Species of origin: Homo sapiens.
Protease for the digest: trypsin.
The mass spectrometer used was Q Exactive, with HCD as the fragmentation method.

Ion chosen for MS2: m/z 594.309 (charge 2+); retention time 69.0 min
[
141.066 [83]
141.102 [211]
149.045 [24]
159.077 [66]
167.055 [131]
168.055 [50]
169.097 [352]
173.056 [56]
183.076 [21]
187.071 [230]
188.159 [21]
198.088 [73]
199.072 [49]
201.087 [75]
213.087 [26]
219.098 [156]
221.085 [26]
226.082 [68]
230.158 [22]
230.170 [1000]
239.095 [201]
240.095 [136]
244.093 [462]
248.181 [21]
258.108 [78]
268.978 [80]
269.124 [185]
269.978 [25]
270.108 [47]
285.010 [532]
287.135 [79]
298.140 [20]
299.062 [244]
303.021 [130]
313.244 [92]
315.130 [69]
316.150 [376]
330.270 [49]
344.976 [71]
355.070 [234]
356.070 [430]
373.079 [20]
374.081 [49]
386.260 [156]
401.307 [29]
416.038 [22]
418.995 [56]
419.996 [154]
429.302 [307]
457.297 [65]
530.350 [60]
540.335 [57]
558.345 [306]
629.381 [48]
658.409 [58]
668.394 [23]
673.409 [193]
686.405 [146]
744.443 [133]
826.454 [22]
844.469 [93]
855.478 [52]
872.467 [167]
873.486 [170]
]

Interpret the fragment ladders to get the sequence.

A neutral mass of 1186.603 Da follows from the precursor at m/z 594.309 with charge 2+.

y-ion series, C-terminus onward, starting at 19.018 (water plus a proton):
y2 219.098: +200.080 = a gap consistent with A + E
y3 316.150: +97.052 = P
y4 673.409: +357.259 = K(+229.16)
y5 744.443: +71.034 = A
y6 873.486: +129.043 = E
From: last y ion; to: whole peptide (MH+); difference: 314.12 = a gap consistent with Q + W

b ions, from the N-terminus, starting at a proton (1.007):
b ion 187.071: +186.064 = a gap consistent with W, or A + D, or E + G
b ion 244.093: +57.022 = G
b ion 315.130: +71.037 = A
b ion 872.467: +557.337 = a stretch that the mass alone does not identify
Last b ion to whole peptide (MH+, less water): 297.13 = a stretch that the mass alone does not identify

Result: {186.064}GAEAK[TMT6plex]P{200.080}, incomplete where a mass is shown.

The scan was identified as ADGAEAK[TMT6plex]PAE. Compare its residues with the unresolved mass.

The gap of 186.064 is AD, calculated 186.064.
The gap of 200.080 is AE, calculated 200.080.
Peptide mass: 1186.603 Da (calculated).

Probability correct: 99%
Assigned peaks: [(159.077, "a2"), (187.071, "b2"), (201.087, "y2-H2O"), (219.098, "y2"), (226.082, "b3-H2O"), (230.170, "tag ion"), (244.093, "b3"), (258.108, "internal-GAE"), (287.135, "a4"), (298.140, "y3-H2O"), (315.130, "b4"), (316.150, "y3"), (540.335, "internal-EAK[TMT6plex]-H2O"), (558.345, "internal-EAK[TMT6plex]"), (629.381, "internal-AEAK[TMT6plex]"), (673.409, "y4"), (744.443, "y5"), (844.469, "a7"), (855.478, "y6-H2O"), (872.467, "b7"), (873.486, "y6")]